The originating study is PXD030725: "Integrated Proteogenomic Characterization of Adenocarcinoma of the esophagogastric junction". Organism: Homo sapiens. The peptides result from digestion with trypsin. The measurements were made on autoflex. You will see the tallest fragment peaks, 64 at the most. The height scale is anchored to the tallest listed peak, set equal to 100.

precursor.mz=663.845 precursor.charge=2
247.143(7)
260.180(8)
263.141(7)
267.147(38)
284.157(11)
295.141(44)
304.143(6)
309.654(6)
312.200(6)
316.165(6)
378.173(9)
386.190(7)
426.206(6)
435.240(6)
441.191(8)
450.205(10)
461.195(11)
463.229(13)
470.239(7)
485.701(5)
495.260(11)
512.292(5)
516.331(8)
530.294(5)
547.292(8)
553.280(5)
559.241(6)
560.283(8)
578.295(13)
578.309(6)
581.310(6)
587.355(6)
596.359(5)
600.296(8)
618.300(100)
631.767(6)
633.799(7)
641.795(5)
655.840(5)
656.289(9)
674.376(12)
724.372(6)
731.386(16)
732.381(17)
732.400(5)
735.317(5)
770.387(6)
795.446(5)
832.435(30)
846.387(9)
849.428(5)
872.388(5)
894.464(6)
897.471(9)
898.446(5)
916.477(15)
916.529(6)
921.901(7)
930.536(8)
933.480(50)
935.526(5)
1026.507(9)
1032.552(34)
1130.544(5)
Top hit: FFVTTLPAFFH
Probability correct: 99%
PTMs: none
Theoretical neutral mass: 1325.6808 Da
Intensity explained: 49%
Cleavages seen: 5 of 10
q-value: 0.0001
Protein's organism: Homo sapiens
Precursor neutral mass: 1325.675 Da
Peptide ends: one end was not made by the enzyme
Order not fixed by the main ion series: P7-H11
Annotation: internal FV 247.143; a2 267.147; b2 295.141; y5^2 309.654; internal PAF 316.165; b4 495.260; b5-H2O 578.295; y10-H2O^2 581.310; y5 618.300; y6 731.386; y7 832.435; y8 933.480; y9 1032.552